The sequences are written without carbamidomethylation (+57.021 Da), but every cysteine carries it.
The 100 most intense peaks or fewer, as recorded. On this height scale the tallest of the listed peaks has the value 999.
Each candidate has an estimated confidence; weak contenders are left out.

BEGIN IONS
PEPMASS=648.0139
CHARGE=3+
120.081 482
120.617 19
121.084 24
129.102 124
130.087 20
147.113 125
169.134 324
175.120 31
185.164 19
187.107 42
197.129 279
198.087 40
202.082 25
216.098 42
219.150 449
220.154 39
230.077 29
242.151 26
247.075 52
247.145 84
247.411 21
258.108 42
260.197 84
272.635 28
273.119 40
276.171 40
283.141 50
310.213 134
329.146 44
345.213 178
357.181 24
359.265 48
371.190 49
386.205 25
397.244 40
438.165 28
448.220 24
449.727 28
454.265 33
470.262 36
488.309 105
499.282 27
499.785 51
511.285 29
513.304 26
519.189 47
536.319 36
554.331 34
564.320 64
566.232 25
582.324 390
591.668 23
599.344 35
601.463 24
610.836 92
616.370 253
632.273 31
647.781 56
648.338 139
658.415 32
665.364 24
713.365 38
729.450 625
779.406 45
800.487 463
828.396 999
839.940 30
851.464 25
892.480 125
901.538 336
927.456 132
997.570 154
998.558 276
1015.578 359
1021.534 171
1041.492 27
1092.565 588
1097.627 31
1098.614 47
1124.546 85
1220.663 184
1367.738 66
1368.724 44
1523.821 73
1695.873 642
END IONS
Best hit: PVLSGGAMDVNTALQEVLK
How sure: 99%
Chemical formula: C84H144N22O28S
Calculated monoisotopic mass: 1941.0241 Da
Precursor error: -2.2 ppm
Intensity explained: 58%
Bonds covered: 17 of 18
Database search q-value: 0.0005
Precursor neutral mass: 1941.020 Da
Specificity: one end was not made by the enzyme
Peak annotations: b_9 828.40; y_6 729.45; y_7 800.49; b_7 582.32; y_9 1015.58; y_8 901.54; a_2 169.13; b_2 197.13; y_9-NH3 998.56; y_5 616.37; y_9-H2O 997.57; b_3 310.21; b_10 927.46; y_1 147.11; y_1-H2O 129.10; y_4 488.31; b_12-H2O 1124.55; y_2 260.20; b_7-H2O 564.32; internal MD 247.08; internal LQE 371.19; y_3 359.27; internal DVN 329.15; internal NT 216.10; internal QE 258.11; internal NT-H2O 198.09; b_4 397.24; internal SGGA 273.12; b_8 713.37; internal LQEV 470.26; y_5-NH3 599.34; a_7 554.33; b_5 454.27; y_10-NH3 1097.63; b_6 511.29; y_9-H2O++ 499.28; internal LQ 242.15; internal SGG 202.08; internal VNTA 386.21; y_1-NH3 130.09

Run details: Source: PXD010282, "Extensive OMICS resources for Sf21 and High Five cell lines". The study's record names Spodoptera frugiperda and Trichoplusia ni. Recorded for this sample: strain: High Five; material: cells; extract: tryptic peptides, high pH reversed-phase prefractionated; method: MaxQuant Andromeda peak list, HCD FTMS. The digestion used trypsin. Fragment peaks have been charge-reduced to 1+ wherever their charge could be determined.